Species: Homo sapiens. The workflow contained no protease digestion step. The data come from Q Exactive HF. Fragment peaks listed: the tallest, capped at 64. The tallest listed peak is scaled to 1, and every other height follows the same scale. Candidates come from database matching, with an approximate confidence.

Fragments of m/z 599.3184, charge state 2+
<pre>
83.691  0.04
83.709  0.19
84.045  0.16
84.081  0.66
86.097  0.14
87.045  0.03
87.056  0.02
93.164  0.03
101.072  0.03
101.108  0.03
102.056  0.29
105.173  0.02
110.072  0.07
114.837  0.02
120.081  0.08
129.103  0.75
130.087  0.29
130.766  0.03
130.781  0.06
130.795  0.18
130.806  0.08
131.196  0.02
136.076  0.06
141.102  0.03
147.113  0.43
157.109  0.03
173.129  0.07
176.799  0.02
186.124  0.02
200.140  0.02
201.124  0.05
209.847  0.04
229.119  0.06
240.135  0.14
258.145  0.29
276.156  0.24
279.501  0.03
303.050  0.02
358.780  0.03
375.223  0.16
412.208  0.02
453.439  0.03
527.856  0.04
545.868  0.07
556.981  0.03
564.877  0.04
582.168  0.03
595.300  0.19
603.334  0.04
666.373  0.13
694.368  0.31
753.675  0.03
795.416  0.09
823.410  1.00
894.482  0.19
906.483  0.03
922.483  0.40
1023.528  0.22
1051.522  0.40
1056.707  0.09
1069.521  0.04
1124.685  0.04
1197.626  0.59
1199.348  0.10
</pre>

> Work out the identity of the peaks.
E-H2O immonium = 84.045, K-NH3 immonium = 84.081, Q immonium = 101.072, K immonium = 101.108, E immonium = 102.056, F immonium = 120.081, y1-H2O = 129.103, y1-NH3 = 130.087, Y immonium = 136.076, y1 = 147.113, internal VE-CO = 201.124, internal VE = 229.119, y2-H2O = 258.145, y2 = 276.156, y3 = 375.223, b6^2 = 412.208, b4 = 595.300, y5 = 603.334, a5 = 666.373, b5 = 694.368, a6 = 795.416, b6 = 823.410, a7 = 894.482, b7 = 922.483, a8 = 1023.528, b8 = 1051.522, precursor = 1197.626

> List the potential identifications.
RYFQVEVEK (0.99)

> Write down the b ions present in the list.
b4, b5, b6, b7 and b8.

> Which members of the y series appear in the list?
y1, y2, y3 and y5.